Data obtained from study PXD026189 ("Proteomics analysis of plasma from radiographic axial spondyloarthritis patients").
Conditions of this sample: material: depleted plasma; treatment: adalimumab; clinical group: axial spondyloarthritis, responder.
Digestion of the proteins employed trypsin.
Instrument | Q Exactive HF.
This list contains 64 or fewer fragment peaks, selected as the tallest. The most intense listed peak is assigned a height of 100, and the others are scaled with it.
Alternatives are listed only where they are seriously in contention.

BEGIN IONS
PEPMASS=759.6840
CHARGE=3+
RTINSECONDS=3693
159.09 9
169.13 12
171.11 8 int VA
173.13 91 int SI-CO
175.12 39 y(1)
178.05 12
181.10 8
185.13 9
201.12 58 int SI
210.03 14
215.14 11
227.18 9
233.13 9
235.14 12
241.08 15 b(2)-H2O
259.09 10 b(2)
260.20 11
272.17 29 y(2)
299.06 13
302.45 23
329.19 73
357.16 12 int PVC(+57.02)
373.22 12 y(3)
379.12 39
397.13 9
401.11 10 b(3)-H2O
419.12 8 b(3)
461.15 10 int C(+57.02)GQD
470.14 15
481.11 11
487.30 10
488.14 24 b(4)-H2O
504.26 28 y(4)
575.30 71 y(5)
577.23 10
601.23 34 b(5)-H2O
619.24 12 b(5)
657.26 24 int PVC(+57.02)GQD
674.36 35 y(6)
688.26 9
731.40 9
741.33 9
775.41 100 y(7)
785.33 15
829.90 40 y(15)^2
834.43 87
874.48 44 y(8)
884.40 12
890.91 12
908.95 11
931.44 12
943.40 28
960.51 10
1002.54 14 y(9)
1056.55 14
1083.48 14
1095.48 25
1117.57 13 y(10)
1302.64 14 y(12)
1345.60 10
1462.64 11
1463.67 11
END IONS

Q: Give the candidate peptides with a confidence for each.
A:
1. Q(+0.98)EC(+57.02)SIPVC(+57.02)GQDQVTVAMTPR - high

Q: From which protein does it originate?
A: Prothrombin (F2, P00734), residues 179 to 198.

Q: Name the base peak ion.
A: The peak at m/z 775.41 is assigned to y(7), which represents the last 7 residues (TVAMTPR), charge 1+.

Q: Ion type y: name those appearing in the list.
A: y1, y2, y3, y4, y5, y6, y7, y8, y9, y10, y12 and y15.

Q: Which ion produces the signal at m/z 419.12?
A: m/z 419.12 is identified as b(3), representing the first 3 residues (QEC), charge 1+.